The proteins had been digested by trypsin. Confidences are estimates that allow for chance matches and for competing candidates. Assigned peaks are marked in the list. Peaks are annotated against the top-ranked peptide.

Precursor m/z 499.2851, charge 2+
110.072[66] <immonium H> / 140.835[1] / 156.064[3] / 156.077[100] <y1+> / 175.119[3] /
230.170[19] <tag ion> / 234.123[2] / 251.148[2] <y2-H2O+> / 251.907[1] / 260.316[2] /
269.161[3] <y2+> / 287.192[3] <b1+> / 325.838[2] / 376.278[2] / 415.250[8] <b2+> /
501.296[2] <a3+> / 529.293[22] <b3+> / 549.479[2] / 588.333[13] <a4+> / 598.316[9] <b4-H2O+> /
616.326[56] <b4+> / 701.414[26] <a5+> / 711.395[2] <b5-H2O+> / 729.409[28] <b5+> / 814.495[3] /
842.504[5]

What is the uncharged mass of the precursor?
The m/z less the proton mass (1.00728), all multiplied by 2, is 996.556 Da.

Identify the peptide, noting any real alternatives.
(tmt)-GQNSLLH - secure, 99%

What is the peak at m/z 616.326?
The peak at m/z 616.326 is assigned to b4+, which represents the first 4 residues (GQNS), charge 1+.

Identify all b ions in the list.
b1, b2, b3, b4 and b5.

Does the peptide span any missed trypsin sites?
None were missed.